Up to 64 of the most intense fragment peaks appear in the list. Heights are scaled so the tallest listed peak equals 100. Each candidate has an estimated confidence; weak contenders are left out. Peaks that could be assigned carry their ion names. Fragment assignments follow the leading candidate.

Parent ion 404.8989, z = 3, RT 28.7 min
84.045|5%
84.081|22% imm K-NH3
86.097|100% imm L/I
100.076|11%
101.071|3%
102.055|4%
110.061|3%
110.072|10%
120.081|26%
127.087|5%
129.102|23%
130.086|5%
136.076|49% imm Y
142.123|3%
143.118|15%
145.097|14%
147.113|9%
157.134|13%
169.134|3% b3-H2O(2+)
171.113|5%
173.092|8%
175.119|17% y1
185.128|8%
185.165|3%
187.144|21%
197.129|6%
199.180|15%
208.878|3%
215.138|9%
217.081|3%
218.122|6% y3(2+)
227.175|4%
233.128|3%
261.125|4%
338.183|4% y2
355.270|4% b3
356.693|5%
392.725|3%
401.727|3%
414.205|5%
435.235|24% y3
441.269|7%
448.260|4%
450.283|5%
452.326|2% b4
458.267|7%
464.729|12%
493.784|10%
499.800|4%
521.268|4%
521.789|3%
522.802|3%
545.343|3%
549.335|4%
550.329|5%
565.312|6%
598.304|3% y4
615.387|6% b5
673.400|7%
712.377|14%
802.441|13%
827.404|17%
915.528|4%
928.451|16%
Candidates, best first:
1. KLLPYYPYR | 95%
Calculated monoisotopic mass: 1211.6703 Da
Intensity explained: 37%
Bond coverage: 6 of 8
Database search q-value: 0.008
Precursor neutral mass: 1211.675 Da
Probably co-isolated: ILALEQELKR [z=3] - b2 227.18, y4 545.34, y5 673.40, y6 802.44, y7 915.53

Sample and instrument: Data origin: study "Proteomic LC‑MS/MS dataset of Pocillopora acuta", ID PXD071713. The sample was sourced from Pocillopora acuta. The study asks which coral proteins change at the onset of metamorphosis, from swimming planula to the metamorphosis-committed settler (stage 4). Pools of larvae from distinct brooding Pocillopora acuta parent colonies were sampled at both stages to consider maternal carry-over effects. Sample details: material: whole larvae (pool of 10); time: stage 4 settler. Protein cleavage by trypsin. Fragmentation was carried out by HCD, with Q Exactive HF as the instrument.